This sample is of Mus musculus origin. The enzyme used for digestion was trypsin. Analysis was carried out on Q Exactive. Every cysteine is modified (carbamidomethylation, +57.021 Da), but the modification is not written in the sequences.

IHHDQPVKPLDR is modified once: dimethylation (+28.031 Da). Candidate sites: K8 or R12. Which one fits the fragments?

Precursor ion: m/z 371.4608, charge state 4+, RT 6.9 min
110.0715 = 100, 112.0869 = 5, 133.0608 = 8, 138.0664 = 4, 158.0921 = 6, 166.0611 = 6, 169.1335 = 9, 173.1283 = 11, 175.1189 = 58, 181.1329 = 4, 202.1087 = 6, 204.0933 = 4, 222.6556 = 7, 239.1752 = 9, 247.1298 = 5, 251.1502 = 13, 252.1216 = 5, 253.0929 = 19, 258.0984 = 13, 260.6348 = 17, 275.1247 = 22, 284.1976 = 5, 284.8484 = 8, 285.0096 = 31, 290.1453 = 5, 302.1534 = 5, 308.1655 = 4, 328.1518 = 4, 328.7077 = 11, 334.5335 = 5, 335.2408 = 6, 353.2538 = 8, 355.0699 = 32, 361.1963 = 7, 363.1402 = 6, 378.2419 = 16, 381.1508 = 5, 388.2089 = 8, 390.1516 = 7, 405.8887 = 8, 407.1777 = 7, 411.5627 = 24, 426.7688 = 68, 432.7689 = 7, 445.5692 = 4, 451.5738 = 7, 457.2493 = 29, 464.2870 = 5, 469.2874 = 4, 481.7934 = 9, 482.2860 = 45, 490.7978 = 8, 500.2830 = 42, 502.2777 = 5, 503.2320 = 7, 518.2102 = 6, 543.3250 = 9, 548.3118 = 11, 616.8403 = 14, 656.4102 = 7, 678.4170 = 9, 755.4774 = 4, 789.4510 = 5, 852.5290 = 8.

K8 accounts for y1 at 175.1189, y2 at 290.1453 and y4 at 500.2830, which R12 cannot do. IHHDQPVK(+28.03)PLDR, modified at K8.

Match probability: 0.90
Peak assignments: 175.1189: y1, 290.1453: y2, 500.2830: y4, 656.4102: y5, 328.7077: y5(2+), 755.4774: y6, 378.2419: y6(2+), 852.5290: y7, 426.7688: y7(2+), 284.8484: y7(3+), 490.7978: y8(2+), 548.3118: y9(2+), 616.8403: y10(2+), 411.5627: y10(3+), 457.2493: y11(3+), 251.1502: b2, 388.2089: b3, 503.2320: b4, 252.1216: b4(2+), 158.0921: y1-NH3, 481.7934: y8-H2O(2+), 482.2860: y8-NH3(2+), 247.1298: int. HH-CO, 253.0929: int. HD, 275.1247: int. HH, 353.2538: int. PVK(+28.03), 381.1508: int. HDQ, 390.1516: int. HHD, 518.2102: int. HHDQ, 678.4170: int. PVK(+28.03)PLD, 110.0715: Imm-H, 112.0869: Imm-R-NH3